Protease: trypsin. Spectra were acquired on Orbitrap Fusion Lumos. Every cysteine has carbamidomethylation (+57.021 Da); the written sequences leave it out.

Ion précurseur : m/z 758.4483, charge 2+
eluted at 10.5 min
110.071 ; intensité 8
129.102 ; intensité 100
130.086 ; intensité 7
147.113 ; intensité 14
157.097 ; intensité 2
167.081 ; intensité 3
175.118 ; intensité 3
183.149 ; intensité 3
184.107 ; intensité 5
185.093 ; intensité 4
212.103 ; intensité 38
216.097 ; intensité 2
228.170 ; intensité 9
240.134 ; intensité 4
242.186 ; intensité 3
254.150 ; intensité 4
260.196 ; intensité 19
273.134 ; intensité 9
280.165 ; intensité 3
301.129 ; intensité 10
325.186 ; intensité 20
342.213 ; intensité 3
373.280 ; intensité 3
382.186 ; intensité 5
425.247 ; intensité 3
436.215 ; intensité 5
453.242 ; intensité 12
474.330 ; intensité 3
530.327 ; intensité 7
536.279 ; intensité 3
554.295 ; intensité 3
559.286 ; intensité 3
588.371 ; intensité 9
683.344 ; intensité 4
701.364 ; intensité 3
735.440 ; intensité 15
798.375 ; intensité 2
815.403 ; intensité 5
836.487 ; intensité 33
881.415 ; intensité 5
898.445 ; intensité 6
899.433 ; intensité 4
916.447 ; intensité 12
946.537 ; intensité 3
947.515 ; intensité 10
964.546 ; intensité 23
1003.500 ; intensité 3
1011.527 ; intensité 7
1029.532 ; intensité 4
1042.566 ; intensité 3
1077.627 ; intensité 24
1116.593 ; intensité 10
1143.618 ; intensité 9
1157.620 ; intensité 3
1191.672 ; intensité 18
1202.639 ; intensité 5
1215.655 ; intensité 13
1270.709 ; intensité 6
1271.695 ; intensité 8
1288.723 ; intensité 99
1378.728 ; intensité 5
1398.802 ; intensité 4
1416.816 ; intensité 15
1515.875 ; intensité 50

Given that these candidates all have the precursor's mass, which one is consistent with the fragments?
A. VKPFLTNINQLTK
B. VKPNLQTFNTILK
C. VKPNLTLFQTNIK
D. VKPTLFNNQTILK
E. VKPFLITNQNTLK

B, i.e. VKPNLQTFNTILK. Matched b and y ions stand at 5 for A, 15 for B, 8 for C, 10 for D and 6 for E.

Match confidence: confident
Identified fragments: y1 (147.113); y2 (260.196); y3 (373.280); y4 (474.330); y5 (588.371); y6 (735.440); y7 (836.487); y8 (964.546); y9 (1077.627); y10 (1191.672); y11 (1288.723); y12 (1416.816); b2 (228.170); b9 (1042.566); b10 (1143.618); y1-H2O (129.102); y1-NH3 (130.086); y2-H2O (242.186); y8-H2O (946.537); y8-NH3 (947.515); y11-H2O (1270.709); y11-NH3 (1271.695); y12-H2O (1398.802); internal-PN-CO (184.107); internal-PN (212.103); internal-NT (216.097); internal-PNL (325.186); internal-PNLQ (453.242); internal-PNLQT (554.295); internal-PNLQTF (701.364)